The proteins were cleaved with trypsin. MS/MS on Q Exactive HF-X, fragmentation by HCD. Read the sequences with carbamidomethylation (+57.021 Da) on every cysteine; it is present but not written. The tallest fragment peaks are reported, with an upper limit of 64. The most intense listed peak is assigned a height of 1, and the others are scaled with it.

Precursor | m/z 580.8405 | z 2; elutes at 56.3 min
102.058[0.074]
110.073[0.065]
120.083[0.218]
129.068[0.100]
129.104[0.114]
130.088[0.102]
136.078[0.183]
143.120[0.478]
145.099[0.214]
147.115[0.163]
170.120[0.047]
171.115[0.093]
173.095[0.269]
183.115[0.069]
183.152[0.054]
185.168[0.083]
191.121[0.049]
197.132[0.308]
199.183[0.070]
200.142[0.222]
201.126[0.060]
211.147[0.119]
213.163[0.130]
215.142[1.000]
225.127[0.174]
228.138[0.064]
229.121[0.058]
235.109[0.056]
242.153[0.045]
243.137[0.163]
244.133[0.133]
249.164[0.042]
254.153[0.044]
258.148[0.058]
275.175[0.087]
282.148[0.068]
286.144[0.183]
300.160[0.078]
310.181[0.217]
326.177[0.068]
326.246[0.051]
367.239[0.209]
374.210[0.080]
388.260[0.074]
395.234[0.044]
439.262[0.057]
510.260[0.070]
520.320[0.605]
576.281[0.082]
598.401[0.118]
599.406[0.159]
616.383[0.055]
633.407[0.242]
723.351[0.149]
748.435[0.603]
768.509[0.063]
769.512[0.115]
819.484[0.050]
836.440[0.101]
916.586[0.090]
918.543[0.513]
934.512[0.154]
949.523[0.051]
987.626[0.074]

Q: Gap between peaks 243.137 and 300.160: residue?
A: Subtraction gives 57.023, which matches the residue mass of glycine (G) (57.021).

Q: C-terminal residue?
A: K (lysine).

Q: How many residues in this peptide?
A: The peptide is 10 residues long.

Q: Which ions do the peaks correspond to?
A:
| m/z | ion |
|---|---|
| 147.115 | y1 |
| 310.181 | y2 |
| 520.320 | y4 |
| 633.407 | y5 |
| 748.435 | y6 |
| 918.543 | y8 |
| 243.137 | b2 |
| 300.160 | b3 |
| 129.104 | y1-H2O |
| 130.088 | y1-NH3 |
| 616.383 | y5-NH3 |
| 225.127 | b2-H2O |
| 282.148 | b3-H2O |
| 395.234 | b4-H2O |
| 510.260 | b5-H2O |
| 102.058 | a1 |
| 215.142 | a2 |
| 143.120 | int(IG-CO) |
| 171.115 | int(IG) |
| 183.152 | int(LP-CO) |
| 201.126 | int(ID-CO) |
| 211.147 | int(LP) |
| 229.121 | int(ID) |
| 286.144 | int(GID) |
| 326.177 | int(DLP) |
| 374.210 | int(PLY) |
| 439.262 | int(IDLP) |
| 136.078 | imm Y |

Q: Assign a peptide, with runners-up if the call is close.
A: EIGIDLPLYK, 99%
Further peaks fit a co-eluting peptide: TAAFGLPLIQK, charge 2, m/z 579.86; its peaks: b2 173.095, b3 244.133, y2 275.175, y3 388.260, y5 598.401, y7 768.509